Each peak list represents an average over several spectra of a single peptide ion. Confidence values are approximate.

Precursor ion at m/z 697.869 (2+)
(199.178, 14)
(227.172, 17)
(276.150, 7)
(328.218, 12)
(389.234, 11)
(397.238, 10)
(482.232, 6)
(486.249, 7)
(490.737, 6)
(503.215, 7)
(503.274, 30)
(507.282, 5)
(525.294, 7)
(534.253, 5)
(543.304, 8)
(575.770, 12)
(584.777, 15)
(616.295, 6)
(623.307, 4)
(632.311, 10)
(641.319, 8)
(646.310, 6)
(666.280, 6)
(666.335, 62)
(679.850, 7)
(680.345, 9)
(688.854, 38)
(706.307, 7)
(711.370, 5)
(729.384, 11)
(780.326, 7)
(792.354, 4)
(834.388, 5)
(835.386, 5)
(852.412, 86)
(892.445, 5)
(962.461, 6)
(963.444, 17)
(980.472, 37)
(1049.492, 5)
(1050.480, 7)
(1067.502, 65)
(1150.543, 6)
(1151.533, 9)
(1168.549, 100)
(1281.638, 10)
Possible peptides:
* LLTSQWYNLEK | 99%
Mods: none
Order taken from the database: E10-K11
Ion assignments: 276.150 (y2); 389.234 (y3); 503.274 (y4); 666.335 (y5); 852.412 (y6); 980.472 (y7); 490.737 (y7++); 1067.502 (y8); 534.253 (y8++); 1168.549 (y9); 584.777 (y9++); 1281.638 (y10); 641.319 (y10++); 227.172 (b2); 328.218 (b3); 543.304 (b5); 729.384 (b6); 892.445 (b7); 486.249 (y4-NH3); 835.386 (y6-NH3); 962.461 (y7-H2O); 963.444 (y7-NH3); 1049.492 (y8-H2O); 1050.480 (y8-NH3); 1150.543 (y9-H2O); 575.770 (y9-H2O++); 632.311 (y10-H2O++); 397.238 (b4-H2O); 525.294 (b5-H2O); 711.370 (b6-H2O); 199.178 (a2); 688.854 (prec-H2O++); 503.215 (int(TSQW))

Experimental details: Sample origin: Zea mays. The spectra were recorded with CID fragmentation.